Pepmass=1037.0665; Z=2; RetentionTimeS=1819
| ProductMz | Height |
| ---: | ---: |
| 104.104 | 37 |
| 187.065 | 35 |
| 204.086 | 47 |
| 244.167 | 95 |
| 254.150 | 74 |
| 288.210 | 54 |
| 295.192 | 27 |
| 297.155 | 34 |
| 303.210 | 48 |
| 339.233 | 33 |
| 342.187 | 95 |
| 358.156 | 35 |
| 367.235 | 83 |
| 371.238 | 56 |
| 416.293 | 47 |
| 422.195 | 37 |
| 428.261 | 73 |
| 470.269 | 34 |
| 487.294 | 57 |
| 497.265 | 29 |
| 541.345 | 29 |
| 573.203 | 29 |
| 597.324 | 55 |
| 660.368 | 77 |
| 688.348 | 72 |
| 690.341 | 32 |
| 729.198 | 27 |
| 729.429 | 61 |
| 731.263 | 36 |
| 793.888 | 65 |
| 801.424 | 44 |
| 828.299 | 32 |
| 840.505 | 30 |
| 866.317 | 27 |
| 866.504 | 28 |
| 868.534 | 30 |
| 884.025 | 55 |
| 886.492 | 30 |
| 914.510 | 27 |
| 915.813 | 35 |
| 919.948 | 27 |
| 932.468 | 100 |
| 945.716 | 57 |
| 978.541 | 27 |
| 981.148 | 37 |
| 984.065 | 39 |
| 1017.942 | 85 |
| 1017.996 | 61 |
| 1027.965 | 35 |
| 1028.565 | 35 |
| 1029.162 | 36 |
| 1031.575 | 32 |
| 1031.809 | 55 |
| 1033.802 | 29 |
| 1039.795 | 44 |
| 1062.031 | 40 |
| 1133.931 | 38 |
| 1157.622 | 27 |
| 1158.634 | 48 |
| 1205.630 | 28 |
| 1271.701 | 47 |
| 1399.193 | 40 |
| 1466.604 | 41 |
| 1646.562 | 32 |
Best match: GLTLTELWEGLTVEDIRK [low]
Neutral mass: 2072.118 Da
Ion assignments: a3 at 244.167; b3-18 at 254.150; y2 at 303.210; b4-18 at 367.235; y3 at 416.293; b6-18 at 597.324; y5 at 660.368; b8 at 914.510; parent-17^2 at 1028.565

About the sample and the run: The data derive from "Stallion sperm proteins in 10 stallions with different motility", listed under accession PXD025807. The sample comes from Equus caballus. The sample: material: spermatozoa; method: reversed-phase UHPLC, positive ESI, Q-TOF, auto MS/MS, label-free. The proteins underwent trypsin digestion. The peptide ions were fragmented by CID.